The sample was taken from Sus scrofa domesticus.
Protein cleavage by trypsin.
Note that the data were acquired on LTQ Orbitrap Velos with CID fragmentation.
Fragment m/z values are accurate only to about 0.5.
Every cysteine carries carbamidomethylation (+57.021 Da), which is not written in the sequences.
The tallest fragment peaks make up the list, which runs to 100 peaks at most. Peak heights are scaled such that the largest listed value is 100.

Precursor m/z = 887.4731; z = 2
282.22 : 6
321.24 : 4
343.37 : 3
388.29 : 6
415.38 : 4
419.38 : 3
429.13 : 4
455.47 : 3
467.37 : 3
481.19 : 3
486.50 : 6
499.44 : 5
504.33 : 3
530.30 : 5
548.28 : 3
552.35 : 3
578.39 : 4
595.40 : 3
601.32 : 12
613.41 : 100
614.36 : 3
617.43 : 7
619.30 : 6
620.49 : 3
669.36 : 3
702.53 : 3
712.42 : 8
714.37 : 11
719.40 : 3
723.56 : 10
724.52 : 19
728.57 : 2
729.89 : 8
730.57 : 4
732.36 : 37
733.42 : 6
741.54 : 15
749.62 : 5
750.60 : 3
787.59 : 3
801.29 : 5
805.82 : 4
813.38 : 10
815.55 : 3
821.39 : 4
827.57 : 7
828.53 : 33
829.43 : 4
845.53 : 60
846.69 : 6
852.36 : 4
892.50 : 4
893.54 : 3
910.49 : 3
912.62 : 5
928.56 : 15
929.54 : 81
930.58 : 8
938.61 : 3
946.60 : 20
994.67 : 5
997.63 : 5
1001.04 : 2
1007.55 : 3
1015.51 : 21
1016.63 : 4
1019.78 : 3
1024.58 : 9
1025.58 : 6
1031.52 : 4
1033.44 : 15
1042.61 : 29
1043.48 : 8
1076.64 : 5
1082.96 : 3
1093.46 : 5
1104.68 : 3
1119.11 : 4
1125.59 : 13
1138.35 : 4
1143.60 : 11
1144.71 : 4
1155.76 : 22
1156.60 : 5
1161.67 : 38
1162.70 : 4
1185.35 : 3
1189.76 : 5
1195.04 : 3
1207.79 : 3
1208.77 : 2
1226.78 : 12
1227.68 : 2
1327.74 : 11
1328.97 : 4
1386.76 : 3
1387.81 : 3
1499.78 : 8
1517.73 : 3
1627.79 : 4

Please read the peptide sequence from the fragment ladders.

The neutral mass is 1772.932 Da for the 2+ precursor at m/z 887.4731.

y series, C-terminal end first, starting from the mass of water plus a proton (19.018):
y? 388.29: +369.27 = a stretch of undetermined residues
y? 613.41: +225.12 = maybe K/Q + P; order not shown
y? 741.54: +128.13 = K/Q
y? 828.53: +86.99 = S
y? 929.54: +101.01 = T
y? 1042.61: +113.07 = L/I
y? 1155.76: +113.15 = L/I
y? 1226.78: +71.02 = A
y? 1327.74: +100.96 = T
Step from the final y ion to the whole peptide (MH+): 446.20 = a stretch of undetermined residues

b ladder, read from the N-terminal end, beginning with a proton (1.007):
b? 548.28: +547.27 = a stretch of undetermined residues
b? 619.30: +71.02 = A
b? 732.36: +113.06 = L/I
b? 845.53: +113.17 = L/I
b? 946.60: +101.07 = T
b? 1033.44: +86.84 = S
b? 1161.67: +128.23 = K/Q
b? 1386.76: +225.09 = maybe K/Q + P; order not shown
b? 1499.78: +113.02 = L/I
b? 1627.79: +128.01 = K/Q
MH+ - H2O - last b ion: 128.14 = K/Q

Reading, N- to C-terminus: {446.20}TALLTS(K/Q){225.09}L(K/Q)(K/Q) (unresolved stretches are given as masses). Leu and Ile weigh the same, so both are written L.

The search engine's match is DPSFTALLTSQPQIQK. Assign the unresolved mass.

The gap of 446.20 is DPSF, calculated 446.180.
The gap of 225.09 is PQ, calculated 225.111.
Total: 1772.931 Da calculated, 1772.932 Da from the precursor.

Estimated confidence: confident
Marked peaks: {"388.29": "y_3", "613.41": "y_5", "741.54": "y_6", "828.53": "y_7", "929.54": "y_8", "1042.61": "y_9", "1155.76": "y_10", "578.39": "y_10++", "1226.78": "y_11", "1327.74": "y_12", "548.28": "b_5", "619.30": "b_6", "732.36": "b_7", "845.53": "b_8", "946.60": "b_9", "1033.44": "b_10", "1161.67": "b_11", "1386.76": "b_13", "1499.78": "b_14", "1627.79": "b_15", "595.40": "y_5-H2O", "723.56": "y_6-H2O", "724.52": "y_6-NH3", "912.62": "y_8-NH3", "1024.58": "y_9-H2O", "282.22": "b_3-H2O", "530.30": "b_5-H2O", "601.32": "b_6-H2O", "714.37": "b_7-H2O", "827.57": "b_8-H2O", "928.56": "b_9-H2O", "1015.51": "b_10-H2O", "1143.60": "b_11-H2O", "614.36": "y_5 isotope", "733.42": "b_7 isotope", "829.43": "y_7 isotope", "846.69": "b_8 isotope", "930.58": "y_8 isotope", "1016.63": "b_10-H2O isotope", "1043.48": "y_9 isotope", "1156.60": "y_10 isotope", "1162.70": "b_11 isotope", "1227.68": "y_11 isotope", "1387.81": "b_13 isotope"}